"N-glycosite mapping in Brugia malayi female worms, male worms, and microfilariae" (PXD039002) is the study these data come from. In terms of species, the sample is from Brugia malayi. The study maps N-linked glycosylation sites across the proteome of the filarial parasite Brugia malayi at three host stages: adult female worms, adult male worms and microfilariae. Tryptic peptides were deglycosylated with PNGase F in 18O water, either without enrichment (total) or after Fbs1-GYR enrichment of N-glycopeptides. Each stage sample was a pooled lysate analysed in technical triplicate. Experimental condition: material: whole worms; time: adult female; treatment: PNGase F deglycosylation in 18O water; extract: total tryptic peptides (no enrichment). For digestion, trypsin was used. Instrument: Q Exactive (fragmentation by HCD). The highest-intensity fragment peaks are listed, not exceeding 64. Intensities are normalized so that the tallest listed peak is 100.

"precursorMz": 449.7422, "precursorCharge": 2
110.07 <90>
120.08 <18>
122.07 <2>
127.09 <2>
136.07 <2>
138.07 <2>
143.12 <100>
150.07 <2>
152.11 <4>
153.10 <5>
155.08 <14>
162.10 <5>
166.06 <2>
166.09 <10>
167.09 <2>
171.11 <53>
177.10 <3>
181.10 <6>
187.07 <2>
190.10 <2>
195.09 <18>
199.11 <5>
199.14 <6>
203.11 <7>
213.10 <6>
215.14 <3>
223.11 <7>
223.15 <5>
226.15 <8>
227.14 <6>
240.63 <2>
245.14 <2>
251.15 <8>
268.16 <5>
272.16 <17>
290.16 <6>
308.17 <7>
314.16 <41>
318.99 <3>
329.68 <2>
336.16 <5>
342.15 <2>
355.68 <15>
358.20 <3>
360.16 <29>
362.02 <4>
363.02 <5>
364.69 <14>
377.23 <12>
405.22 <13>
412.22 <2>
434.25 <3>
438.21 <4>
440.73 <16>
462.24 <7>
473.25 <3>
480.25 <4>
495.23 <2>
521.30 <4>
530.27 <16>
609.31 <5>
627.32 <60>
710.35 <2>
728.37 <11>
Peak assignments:
| m/z | ion |
|---|---|
| 166.09 | y1 +F |
| 223.11 | y2 +G |
| 360.16 | y3 +H |
| 473.25 | y4 +L |
| 530.27 | y5 +G |
| 627.32 | y6 +P |
| 314.16 | y6++ |
| 728.37 | y7 +T |
| 364.69 | y7++ |
| 171.11 | b2 +GL |
| 272.16 | b3 +T |
| 342.15 | y3-H2O |
| 710.35 | y7-H2O |
| 355.68 | y7-H2O++ |
| 412.22 | y8-H2O++ |
| 153.10 | b2-H2O |
| 521.30 | b6-H2O |
| 329.68 | b7-H2O++ |
| 358.20 | b8-H2O++ |
| 143.12 | a2 |
| 440.73 | parent-H2O++ |
| 127.09 | internal PG-CO |
| 155.08 | internal PG |
| 167.09 | internal HG-CO |
| 181.10 | internal TP-H2O |
| 195.09 | internal HG |
| 199.11 | internal TP |
| 215.14 | internal LT |
| 223.15 | internal LH-CO |
| 251.15 | internal LH |
| 268.16 | internal PGL |
| 308.17 | internal GLH |
| 405.22 | internal PGLH |
| 462.24 | internal PGLHG |
| 110.07 | immonium H |
| 120.08 | immonium F |
Interpretation: GLTPGLHGF
Conf.: secure, 99%
Modified residues: none
Calculated mass: 897.4709 Da
Mass error: -1.1 ppm
Explained intensity: 84%
Bonds covered: 7 of 8
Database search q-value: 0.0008
Observed mass: 897.470 Da
Residues the ladder does not order: G1-L2